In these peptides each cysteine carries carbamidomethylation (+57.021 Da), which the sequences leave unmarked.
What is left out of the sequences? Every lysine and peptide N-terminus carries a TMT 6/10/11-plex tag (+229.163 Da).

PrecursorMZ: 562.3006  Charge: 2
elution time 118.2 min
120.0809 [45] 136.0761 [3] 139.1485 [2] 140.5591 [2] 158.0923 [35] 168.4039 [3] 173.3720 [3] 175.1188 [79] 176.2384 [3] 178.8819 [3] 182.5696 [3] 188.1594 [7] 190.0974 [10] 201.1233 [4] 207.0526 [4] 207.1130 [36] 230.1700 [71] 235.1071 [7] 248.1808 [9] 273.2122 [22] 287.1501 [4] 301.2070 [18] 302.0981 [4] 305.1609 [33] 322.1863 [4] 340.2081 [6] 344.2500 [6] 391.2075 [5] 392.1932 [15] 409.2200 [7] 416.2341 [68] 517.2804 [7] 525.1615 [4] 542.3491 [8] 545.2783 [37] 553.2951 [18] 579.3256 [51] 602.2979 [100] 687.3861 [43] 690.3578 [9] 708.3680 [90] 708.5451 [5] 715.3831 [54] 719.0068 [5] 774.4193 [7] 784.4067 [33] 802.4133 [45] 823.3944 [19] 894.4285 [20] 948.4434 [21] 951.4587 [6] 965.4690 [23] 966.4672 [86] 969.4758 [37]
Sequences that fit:
1) ADEGISFR	0.99
Theoretical neutral mass: 1122.5872 Da | Error: -0.5 ppm | Protein: Peroxiredoxin-1 (PRDX1, Q06830) | Neutral mass: 1122.587 Da
Peak labels: 602.2979 = b4; 708.3680 = y6; 175.1188 = y1; 230.1700 = whole tag; 416.2341 = b2; 715.3831 = b5; 579.3256 = y5; 802.4133 = b6; 120.0809 = imm F; 687.3861 = a5; 545.2783 = b3; 207.1130 = int SF-28; 158.0923 = y1-17; 784.4067 = b6-18; 305.1609 = y2-17; 273.2122 = a1; 823.3944 = y7; 553.2951 = prec-18^2; 301.2070 = b1; 392.1932 = y3-17; 690.3578 = y6-18; 774.4193 = a6; 235.1071 = int SF; 517.2804 = a3; 409.2200 = y3; 391.2075 = y3-18; 302.0981 = int DEG; 322.1863 = y2; 201.1233 = int IS

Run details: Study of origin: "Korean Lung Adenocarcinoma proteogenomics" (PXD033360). Origin (species): Homo sapiens. Sample details: material: lung tissue; clinical group: never-smoker lung adenocarcinoma without EGFR or ALK alteration; extract: tryptic peptides, high-pH reversed-phase fraction, global proteome; fraction: 21. Proteins were digested with trypsin. Precursors were fragmented using HCD; instrument: Q Exactive.